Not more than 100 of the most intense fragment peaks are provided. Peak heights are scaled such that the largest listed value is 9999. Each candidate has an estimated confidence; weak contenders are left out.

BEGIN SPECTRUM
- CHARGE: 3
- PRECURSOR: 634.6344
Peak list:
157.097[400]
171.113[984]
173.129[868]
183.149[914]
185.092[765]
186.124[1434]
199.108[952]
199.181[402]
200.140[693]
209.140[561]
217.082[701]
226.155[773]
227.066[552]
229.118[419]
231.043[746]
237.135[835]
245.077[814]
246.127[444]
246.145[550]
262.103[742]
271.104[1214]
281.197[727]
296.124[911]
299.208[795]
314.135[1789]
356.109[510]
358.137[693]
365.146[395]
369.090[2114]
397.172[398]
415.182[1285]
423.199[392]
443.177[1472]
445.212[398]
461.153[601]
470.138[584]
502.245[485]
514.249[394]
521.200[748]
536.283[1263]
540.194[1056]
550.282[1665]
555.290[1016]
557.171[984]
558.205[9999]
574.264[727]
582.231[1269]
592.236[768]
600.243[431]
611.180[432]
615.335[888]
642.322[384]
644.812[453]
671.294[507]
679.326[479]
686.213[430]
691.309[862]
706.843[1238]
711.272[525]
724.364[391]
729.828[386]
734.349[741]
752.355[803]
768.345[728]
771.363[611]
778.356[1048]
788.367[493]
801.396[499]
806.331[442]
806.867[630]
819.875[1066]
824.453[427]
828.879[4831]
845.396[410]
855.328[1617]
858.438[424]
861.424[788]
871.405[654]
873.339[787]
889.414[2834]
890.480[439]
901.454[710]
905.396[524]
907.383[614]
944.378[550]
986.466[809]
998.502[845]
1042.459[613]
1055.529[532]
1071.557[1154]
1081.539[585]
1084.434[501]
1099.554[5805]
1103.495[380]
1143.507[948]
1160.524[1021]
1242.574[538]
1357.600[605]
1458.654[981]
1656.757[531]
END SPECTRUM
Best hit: TPTDVTHHPIPSEEDIN
Probability correct: 0.98
Mods: none
Error: +0.6 ppm
Explained intensity: 47%
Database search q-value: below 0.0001
Protein match: Glycerol-3-phosphate dehydrogenase, mitochondrial (Gpd2, Q64521)
Location: 357-373
Organism: Mus musculus
Observed mass: 1900.881 Da
Assignments:
558.205,int PSEED
1099.554,b10
828.879,b15^2
889.414,b8
314.135,int PTD
550.282,b10^2
443.177,int PSEE
415.182,b4
706.843,b13^2
1071.557,a10
819.875,b15-H2O^2
171.113,a2
199.108,b2
296.124,int PTD-H2O
986.466,b9
752.355,b7
861.424,a8
734.349,b7-H2O
871.405,b8-H2O
771.363,b14^2
461.153,int SEED
1081.539,b10-H2O
246.145,y2
1656.757,b15
229.118,y2-NH3
445.212,b8^2
397.172,b4-H2O
514.249,b5
724.364,a7
642.322,b12^2

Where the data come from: MHC-II (I-Ab) complexes were immunoprecipitated with Y-3P antibody, acid-eluted and cleaned by SCX and C18 solid-phase extraction. Bacterial pellets were lysed in SDC and digested with Lys-C/trypsin. Nano-LC C18 reversed phase with positive-mode HCD DDA on a Q Exactive. Protease digestion: not performed. Acquisition was done on Q Exactive.